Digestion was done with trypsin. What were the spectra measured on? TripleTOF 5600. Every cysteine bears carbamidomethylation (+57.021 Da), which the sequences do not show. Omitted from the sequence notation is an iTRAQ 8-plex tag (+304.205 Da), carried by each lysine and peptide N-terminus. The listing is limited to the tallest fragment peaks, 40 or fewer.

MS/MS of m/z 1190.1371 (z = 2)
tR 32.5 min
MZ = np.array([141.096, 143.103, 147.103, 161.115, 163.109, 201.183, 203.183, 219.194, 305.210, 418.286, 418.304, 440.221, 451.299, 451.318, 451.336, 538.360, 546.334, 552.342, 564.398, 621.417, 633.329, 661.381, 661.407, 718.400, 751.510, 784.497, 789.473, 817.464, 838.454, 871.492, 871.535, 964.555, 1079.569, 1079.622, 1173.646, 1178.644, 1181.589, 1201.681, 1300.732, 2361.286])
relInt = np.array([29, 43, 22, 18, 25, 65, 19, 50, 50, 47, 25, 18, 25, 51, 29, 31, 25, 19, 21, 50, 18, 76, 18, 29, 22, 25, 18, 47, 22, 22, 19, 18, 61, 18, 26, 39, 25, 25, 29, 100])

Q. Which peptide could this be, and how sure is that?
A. IQDGVFDVSNESYGIK
Probability correct: 99%

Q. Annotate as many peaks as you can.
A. 418.304: b1, 451.318: y1, 564.398: y2, 621.417: y3, 661.381: b3, 718.400: b4, 784.497: y4, 789.473: a5, 817.464: b5, 871.535: y5, 964.555: b6, 1079.569: b7, 1178.644: b8

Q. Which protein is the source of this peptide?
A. Ras-related protein RABB1c (Ahy_A04g021041, A0A445DJI2), residues 171 to 186.

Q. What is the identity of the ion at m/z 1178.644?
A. m/z 1178.644: b8, the first 8 residues (IQDGVFDV), charge 1+.

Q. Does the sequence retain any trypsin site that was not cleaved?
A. There are none.

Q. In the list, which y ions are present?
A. y1, y2, y3, y4 and y5.